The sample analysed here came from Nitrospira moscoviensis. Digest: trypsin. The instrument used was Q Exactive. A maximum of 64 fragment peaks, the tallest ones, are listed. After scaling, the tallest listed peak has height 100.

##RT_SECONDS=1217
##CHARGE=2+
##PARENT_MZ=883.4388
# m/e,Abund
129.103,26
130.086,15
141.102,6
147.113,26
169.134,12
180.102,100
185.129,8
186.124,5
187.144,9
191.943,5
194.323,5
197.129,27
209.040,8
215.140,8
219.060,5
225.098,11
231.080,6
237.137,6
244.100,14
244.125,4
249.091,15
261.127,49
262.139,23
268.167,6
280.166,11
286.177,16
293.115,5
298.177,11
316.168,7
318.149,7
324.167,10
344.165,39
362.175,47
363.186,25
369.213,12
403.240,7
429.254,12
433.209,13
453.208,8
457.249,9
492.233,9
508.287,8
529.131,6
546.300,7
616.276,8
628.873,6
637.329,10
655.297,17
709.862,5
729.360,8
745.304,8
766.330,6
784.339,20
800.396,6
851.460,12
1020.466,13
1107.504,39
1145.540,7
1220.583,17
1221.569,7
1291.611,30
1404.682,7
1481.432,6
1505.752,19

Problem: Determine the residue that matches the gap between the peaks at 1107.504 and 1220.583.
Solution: The residue matching the gap of 113.079 is leucine or isoleucine (L/I), residue mass 113.084.

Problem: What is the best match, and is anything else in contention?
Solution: IM[Oxidation]TIAISHVEYETDK
Assignment confidence: confident
Next best: n/a

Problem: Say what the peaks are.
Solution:
  147.113 y1
  262.139 y2
  363.186 y3
  492.233 y4
  655.297 y5
  784.339 y6
  1020.466 y8
  1107.504 y9
  1220.583 y10
  1291.611 y11
  1404.682 y12
  1505.752 y13
  261.127 b2
  362.175 b3
  546.300 b5
  129.103 y1-H2O
  130.086 y1-NH3
  244.125 y2-H2O
  766.330 y6-H2O
  433.209 y7-H2O(2+)
  197.129 b2-CH4SO
  298.177 b3-CH4SO
  344.165 b3-H2O
  457.249 b4-H2O
  185.129 int(IA)
  187.144 int(TI-CO)
  215.140 int(TI)
  225.098 int(SH)
  231.080 int(M[Oxidation]T-H2O)
  237.137 int(HV)
  249.091 int(M[Oxidation]T)
  268.167 int(TIA-H2O)
  286.177 int(TIA)
  293.115 int(EY)
  324.167 int(SHV)
  453.208 int(SHVE)

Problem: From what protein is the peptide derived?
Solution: Elongation factor Tu (tufB, A0A0K2G9S8), residues 65 to 79.

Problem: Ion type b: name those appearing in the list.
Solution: b2, b3 and b5.

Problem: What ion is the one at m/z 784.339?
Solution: At m/z 784.339 the ion is y6, which denotes the last 6 residues (EYETDK), charge 1+.

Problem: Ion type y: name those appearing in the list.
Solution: y1, y2, y3, y4, y5, y6, y8, y9, y10, y11, y12 and y13.